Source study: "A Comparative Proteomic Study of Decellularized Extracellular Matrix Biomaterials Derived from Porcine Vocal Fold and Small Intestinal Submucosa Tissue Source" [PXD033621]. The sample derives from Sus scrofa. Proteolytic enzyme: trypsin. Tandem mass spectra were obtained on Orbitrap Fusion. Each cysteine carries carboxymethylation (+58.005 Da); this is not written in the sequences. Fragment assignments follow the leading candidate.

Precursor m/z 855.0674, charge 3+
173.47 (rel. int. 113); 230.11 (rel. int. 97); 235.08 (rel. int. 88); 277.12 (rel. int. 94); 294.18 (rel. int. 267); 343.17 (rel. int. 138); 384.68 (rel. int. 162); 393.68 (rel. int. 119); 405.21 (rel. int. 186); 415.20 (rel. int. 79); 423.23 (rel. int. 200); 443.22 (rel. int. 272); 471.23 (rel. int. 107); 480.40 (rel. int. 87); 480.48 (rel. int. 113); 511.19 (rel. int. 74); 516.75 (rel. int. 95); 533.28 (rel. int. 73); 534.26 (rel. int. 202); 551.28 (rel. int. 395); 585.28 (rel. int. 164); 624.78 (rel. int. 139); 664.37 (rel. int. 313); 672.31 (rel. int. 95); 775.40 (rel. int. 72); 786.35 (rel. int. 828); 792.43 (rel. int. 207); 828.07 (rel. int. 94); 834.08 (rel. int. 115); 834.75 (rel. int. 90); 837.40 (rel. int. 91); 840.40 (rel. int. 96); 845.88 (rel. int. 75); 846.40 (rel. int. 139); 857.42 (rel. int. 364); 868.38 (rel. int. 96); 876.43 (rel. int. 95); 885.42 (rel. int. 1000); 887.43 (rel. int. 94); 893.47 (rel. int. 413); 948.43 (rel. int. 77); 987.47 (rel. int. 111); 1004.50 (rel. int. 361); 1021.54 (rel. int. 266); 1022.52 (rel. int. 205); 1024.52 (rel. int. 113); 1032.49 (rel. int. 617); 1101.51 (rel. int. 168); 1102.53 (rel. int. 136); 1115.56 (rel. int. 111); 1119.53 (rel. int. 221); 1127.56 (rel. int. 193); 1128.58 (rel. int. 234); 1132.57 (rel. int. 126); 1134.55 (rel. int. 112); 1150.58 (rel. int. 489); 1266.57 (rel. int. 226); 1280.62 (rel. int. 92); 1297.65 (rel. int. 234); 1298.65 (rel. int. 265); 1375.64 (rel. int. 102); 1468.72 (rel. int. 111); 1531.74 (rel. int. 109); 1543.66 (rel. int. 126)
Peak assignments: 294.18 y(2) +FK, 423.23 y(3) +E, 551.28 y(4) +Q, 664.37 y(5) +I, 792.43 y(6) +Q, 893.47 y(7) +T, 1021.54 y(8) +Q, 1150.58 y(9) +E, 1297.65 y(10) +F, 1531.74 y(12) +SM(ox), 343.17 b(3) +RAD, 471.23 b(5) +GA, 585.28 b(6) +N, 672.31 b(7) +S, 786.35 b(8) +N, 393.68 b(8)(2+), 885.42 b(9) +V, 443.22 b(9)(2+), 1032.49 b(10) +F, 516.75 b(10)(2+), 1119.53 b(11) +S, 1266.57 b(12) +M(ox), 405.21 y(3)-H2O, 533.28 y(4)-H2O, 534.26 y(4)-NH3, 775.40 y(6)-NH3, 1004.50 y(8)-NH3, 1132.57 y(9)-H2O, 1280.62 y(10)-NH3, 384.68 b(8)-H2O(2+), 1101.51 b(11)-H2O, 624.78 b(12)-H2O(2+), 857.42 a(9), 230.11 internal QT, 235.08 internal SM(ox), 277.12 internal FE, 415.20 internal NSNV, 511.19 internal SM(ox)FE, 1298.65 y(10)+i
Match: RADGANSNVFSM(ox)FEQTQIQEFK (99%)
Modifications: oxidation on M12
Elemental formula: C110H167N31O38S
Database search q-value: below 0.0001
Protein's organism: Sus scrofa
Neutral mass: 2562.180 Da
Residues whose order the peaks leave open: R1-D3, G4-A5, F21-K22